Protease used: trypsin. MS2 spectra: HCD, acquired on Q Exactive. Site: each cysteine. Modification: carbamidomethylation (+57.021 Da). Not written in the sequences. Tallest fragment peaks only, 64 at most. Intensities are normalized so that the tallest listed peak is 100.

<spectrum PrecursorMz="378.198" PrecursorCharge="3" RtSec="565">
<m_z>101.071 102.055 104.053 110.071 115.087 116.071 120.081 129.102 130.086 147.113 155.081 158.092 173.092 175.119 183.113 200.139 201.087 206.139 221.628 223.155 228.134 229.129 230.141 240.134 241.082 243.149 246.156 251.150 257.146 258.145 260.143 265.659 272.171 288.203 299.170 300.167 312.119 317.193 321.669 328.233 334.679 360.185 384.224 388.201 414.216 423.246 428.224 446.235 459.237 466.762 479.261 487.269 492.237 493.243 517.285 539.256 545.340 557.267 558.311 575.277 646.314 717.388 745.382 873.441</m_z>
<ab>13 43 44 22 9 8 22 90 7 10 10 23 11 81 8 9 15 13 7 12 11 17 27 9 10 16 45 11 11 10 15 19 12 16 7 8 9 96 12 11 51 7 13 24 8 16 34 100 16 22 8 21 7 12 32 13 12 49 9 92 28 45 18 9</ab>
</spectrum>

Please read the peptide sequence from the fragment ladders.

The precursor appears at m/z 378.198 with charge 3+; its neutral mass is 1131.572 Da.

y series, C-terminal end first, starting from the mass of water plus a proton (19.018):
y1 175.119: +156.101 = R
y2 246.156: +71.037 = A
y3 317.193: +71.037 = A
y4 446.235: +129.042 = E
y5 575.277: +129.042 = E
y6 646.314: +71.037 = A
y7 745.382: +99.068 = V
y8 873.441: +128.059 = Q
Delta mass, final y ion to intact peptide (MH+): 259.14 = possibly K + M

b series read N-terminus first; origin at a proton (1.007):
b2 260.143: +259.136 = possibly K + M
b3 388.201: +128.058 = Q
b4 487.269: +99.068 = V
b5 558.311: +71.042 = A

From these steps alone: [259.136]QVAEEAAR.

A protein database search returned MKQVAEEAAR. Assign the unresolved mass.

MK accounts for the 259.136 gap (calc. 259.135).
Calculated mass 1131.571 Da; observed 1131.572 Da.

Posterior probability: 99%
Fragment assignments:
- 101.071: Q immonium
- 102.055: E immonium
- 104.053: M immonium
- 158.092: y(1)-NH3
- 173.092: AE-CO internal
- 175.119: y(1)
- 200.139: QV-CO internal
- 201.087: AE internal
- 228.134: QV internal
- 229.129: y(2)-NH3
- 246.156: y(2)
- 260.143: b(2)
- 299.170: QVA internal
- 300.167: y(3)-NH3
- 317.193: y(3)
- 388.201: b(3)
- 428.224: y(4)-H2O
- 446.235: y(4)
- 487.269: b(4)
- 557.267: y(5)-H2O
- 558.311: b(5)
- 575.277: y(5)
- 646.314: y(6)
- 745.382: y(7)
- 873.441: y(8)